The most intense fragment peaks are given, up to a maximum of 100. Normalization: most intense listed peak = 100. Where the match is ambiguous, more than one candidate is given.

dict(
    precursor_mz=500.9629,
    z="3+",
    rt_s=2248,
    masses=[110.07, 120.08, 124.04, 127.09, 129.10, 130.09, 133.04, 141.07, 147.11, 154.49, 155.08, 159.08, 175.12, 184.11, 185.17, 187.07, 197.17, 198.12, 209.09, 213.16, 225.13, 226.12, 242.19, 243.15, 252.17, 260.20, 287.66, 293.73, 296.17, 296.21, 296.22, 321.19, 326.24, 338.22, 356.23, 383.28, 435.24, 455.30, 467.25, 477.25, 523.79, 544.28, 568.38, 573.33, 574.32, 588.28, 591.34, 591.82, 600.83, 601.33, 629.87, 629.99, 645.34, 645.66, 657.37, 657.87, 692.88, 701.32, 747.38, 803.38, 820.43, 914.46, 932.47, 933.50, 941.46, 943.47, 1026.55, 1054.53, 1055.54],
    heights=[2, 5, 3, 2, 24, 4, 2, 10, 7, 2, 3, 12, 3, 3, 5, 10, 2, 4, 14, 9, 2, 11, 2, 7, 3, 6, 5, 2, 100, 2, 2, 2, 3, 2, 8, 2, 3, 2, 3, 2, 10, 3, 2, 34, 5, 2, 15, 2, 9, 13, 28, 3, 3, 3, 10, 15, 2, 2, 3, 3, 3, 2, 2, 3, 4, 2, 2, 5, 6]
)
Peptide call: NKIVIINDPRYR - firm
Modified residues: none
Mass error: +6.4 ppm
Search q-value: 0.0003
From protein: Myosin-binding protein C, slow-type isoform X1 (MYBPC1, A0A6J0U5T7)
Taxon: Pogona vitticeps
Neutral mass: 1499.867 Da
Residues whose order the peaks leave open: N1-K2, I6-D8, P9-Y11
Peak labels: 296.17: y4^2 | 573.33: y9^2 | 629.87: y10^2 | 591.34: y4 | 226.12: b2-NH3 | 523.79: y8^2 | 213.16: int IV | 356.23: b3 | 243.15: b2 | 574.32: y4-NH3 | 287.66: y4-NH3^2 | 185.17: int IV-CO | 175.12: y1 | 803.38: y6-NH3 | 467.25: y7^2 | 326.24: int IVI | 568.38: b5 | 455.30: b4 | 338.22: b3-H2O | 242.19: int KI | 225.13: b2-H2O | 477.25: y3-NH3

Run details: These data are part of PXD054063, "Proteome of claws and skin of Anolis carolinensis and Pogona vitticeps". The study's record names Anolis carolinensis and Pogona vitticeps. The sample: material: back skin. Enzymatic digestion was performed using trypsin. Spectra from Orbitrap Exploris 480, fragmentation method HCD.